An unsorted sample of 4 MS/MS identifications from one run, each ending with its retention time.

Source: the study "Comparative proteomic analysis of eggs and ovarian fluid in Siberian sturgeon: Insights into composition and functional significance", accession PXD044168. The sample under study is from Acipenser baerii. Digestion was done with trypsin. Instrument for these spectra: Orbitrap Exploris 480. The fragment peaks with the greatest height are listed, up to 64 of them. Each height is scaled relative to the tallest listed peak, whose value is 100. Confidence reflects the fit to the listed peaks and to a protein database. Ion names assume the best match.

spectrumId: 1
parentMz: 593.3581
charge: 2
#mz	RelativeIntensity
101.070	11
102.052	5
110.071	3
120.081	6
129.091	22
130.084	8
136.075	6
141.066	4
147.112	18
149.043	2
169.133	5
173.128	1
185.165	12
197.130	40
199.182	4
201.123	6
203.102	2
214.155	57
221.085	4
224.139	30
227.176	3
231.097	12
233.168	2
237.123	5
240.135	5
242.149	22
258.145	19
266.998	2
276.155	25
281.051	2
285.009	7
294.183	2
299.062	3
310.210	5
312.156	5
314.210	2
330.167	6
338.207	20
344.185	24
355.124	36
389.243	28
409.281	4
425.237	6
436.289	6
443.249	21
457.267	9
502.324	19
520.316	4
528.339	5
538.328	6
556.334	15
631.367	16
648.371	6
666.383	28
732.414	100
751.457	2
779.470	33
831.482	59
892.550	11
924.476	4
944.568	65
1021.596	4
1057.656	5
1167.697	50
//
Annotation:
mz,ion
147.112,y1
276.155,y2
389.243,y3
502.324,y4
631.367,y5
732.414,y6
831.482,y7
944.568,y8
1057.656,y9
242.149,b2
130.084,y1-NH3
258.145,y2-H2O
224.139,b2-H2O
338.207,b3-NH3
436.289,b4-H2O
538.328,b5-NH3
666.383,b6-H2O
779.470,b7-H2O
892.550,b8-H2O
1021.596,b9-H2O
101.070,a1
214.155,a2
173.128,internal VT-CO
199.182,internal LL-CO
201.123,internal VT
203.102,internal TE-CO
227.176,internal LL
231.097,internal TE
312.156,internal VTE-H2O
314.210,internal LVT
330.167,internal VTE
443.249,internal LVTE
457.267,internal TEII
Rank 1: QLLVTEIIEK
How sure: high
Lower-ranked matches: none close
tR = 68.1 min

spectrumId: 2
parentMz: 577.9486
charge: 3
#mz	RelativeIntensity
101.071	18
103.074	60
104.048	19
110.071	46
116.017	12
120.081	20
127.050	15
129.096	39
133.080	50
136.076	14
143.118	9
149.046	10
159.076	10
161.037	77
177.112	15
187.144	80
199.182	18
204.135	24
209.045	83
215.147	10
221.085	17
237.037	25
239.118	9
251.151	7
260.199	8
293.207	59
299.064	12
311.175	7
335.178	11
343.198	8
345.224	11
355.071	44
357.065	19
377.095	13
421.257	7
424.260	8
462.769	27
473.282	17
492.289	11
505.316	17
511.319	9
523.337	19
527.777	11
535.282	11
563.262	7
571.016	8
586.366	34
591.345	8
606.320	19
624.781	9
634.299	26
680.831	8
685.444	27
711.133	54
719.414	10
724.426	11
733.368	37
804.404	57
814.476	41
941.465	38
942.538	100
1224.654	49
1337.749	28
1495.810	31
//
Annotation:
mz,ion
204.135,y2
335.178,y3
563.262,y5
634.299,y6
733.368,y7
804.404,y8
941.465,y9
527.777,y10²⁺
1224.654,y12
1337.749,y13
1495.810,y15
237.037,b2
377.095,b4-H2O
209.045,a2
421.257,internal GLLH
110.071,imm(H)
Rank 1: SC[Methylthio]GTIGLLHAVANNMGK
How sure: high
Lower-ranked matches: none close
tR = 60.8 min

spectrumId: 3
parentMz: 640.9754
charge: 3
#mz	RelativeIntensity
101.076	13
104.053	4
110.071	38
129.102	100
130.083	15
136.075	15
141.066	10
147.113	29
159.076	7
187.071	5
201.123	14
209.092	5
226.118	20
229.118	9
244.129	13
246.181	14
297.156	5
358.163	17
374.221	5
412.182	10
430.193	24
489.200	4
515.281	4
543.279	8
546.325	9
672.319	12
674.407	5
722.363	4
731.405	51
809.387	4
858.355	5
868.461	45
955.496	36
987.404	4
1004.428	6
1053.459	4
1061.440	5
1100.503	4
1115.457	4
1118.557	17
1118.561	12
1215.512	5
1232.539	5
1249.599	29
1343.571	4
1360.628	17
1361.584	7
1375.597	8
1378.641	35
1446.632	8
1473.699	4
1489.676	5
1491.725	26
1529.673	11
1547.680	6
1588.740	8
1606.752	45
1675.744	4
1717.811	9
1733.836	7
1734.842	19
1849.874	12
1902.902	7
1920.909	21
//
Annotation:
mz,ion
147.113,y1
246.181,y2
546.325,y5
731.405,y7
868.461,y8
955.496,y9
1118.561,y10
1249.599,y11
1378.641,y12
1491.725,y13
1606.752,y14
1734.842,y15
1849.874,y16
187.071,b2
430.193,b4
543.279,b5
672.319,b6
1053.459,b9
1375.597,b12
1446.632,b13
1547.680,b14
1675.744,b15
129.102,y1-H2O
1360.628,y12-H2O
1588.740,y14-H2O
1717.811,y15-NH3
297.156,b3-H2O
412.182,b4-H2O
1529.673,b14-H2O
159.076,a2
515.281,a5
1920.909,prec
201.123,internal DI-CO
229.118,internal DI
244.129,internal DK
358.163,internal DIE
489.200,internal DIEM
104.053,imm(M)
110.071,imm(H)
136.075,imm(Y)
Rank 1: ADKDIEMYSHGQATQVK
How sure: high
Lower-ranked matches: none close
tR = 19.5 min

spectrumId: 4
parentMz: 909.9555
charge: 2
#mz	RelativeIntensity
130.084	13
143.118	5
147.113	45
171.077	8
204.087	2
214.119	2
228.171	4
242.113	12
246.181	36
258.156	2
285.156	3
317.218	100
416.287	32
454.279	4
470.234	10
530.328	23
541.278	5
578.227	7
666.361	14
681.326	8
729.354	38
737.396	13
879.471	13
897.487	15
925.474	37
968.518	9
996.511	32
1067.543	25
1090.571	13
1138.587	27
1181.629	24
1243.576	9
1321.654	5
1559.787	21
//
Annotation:
mz,ion
147.113,y1
246.181,y2
317.218,y3
416.287,y4
530.328,y5
681.326,y6
1559.787,y15
729.354,b7
925.474,b9
996.511,b10
1067.543,b11
1138.587,b12
130.084,y1-NH3
228.171,y2-H2O
171.077,b2-H2O
242.113,b3-H2O
968.518,a10
214.119,internal NV
258.156,internal TR
285.156,internal NVA
454.279,internal TRPV
470.234,internal PDTR
666.361,internal PDTRPV
Rank 1: STAPDTRPVAAAC[Trioxidation]NVAVK
How sure: fairly high
Lower-ranked matches: none close
tR = 20.1 min